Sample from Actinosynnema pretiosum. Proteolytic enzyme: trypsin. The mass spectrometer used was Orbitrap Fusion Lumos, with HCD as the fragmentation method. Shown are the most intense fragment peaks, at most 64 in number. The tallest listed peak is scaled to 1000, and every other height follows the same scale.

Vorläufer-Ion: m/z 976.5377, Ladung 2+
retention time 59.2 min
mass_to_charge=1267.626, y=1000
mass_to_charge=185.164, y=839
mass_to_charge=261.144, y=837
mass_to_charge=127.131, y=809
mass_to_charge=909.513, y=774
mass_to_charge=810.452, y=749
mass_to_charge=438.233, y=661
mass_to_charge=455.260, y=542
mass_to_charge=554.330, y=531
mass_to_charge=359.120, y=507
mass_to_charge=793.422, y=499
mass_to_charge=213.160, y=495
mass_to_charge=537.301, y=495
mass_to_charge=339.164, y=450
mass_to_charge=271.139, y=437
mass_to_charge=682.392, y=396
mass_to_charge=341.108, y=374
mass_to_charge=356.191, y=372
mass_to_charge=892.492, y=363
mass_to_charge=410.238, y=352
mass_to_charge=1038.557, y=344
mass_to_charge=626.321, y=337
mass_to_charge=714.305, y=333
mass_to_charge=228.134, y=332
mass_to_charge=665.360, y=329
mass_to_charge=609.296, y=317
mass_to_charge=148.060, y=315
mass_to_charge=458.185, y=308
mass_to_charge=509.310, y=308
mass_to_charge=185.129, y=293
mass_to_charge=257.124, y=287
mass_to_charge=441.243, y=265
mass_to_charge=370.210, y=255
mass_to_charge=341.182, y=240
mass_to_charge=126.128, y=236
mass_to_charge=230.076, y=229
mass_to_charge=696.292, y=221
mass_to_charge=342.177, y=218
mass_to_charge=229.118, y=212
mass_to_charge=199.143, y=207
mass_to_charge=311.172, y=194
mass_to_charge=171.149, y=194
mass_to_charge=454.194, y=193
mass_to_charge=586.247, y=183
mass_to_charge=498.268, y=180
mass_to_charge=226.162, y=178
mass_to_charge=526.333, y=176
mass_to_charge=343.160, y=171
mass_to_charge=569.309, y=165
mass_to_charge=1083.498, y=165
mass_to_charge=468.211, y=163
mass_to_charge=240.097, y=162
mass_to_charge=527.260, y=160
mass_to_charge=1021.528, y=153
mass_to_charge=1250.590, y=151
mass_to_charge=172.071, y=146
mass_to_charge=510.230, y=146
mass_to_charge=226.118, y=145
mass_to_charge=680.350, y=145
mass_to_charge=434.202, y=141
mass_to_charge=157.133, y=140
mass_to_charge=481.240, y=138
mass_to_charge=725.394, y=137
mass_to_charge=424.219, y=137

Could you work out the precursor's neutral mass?
It is 1951.061 Da, since (m/z − 1.00728) × 2 gives that value.

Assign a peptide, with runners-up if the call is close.
LAVGNVQQVEGGDLLVVLE
Reliability: secure

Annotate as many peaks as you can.
- b(13), 1267.626
- int. LV-CO, 185.164
- y(2), 261.144
- b(9), 909.513
- b(8), 810.452
- b(5)-NH3, 438.233
- b(5), 455.260
- b(6), 554.330
- int. EGGD, 359.120
- b(8)-NH3, 793.422
- int. LV, 213.160
- b(6)-NH3, 537.301
- int. VGN, 271.139
- b(7), 682.392
- int. VQQ, 356.191
- b(9)-NH3, 892.492
- b(10), 1038.557
- int. VQ, 228.134
- b(7)-NH3, 665.360
- y(1), 148.060
- b(2), 185.129
- int. QQ, 257.124
- int. VGNV, 370.210
- int. GGD, 230.076
- int. NVQ, 342.177
- int. VE, 229.118
- int. VV, 199.143
- int. VV-CO, 171.149
- a(6), 526.333
- int. VEGG, 343.160
- b(10)-NH3, 1021.528
- b(13)-NH3, 1250.590
- int. GN, 172.071
- a(2), 157.133

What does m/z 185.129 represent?
The ion b(2) gives the peak at m/z 185.129; it corresponds to the first 2 residues (LA), charge 1+.

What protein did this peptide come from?
Pyruvate carboxylase (KCV87_26065, A0AA45R2K7), residues 1107 to 1125.

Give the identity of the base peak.
The signal at m/z 1267.626 corresponds to b(13), namely the first 13 residues (LAVGNVQQVEGGD), charge 1+.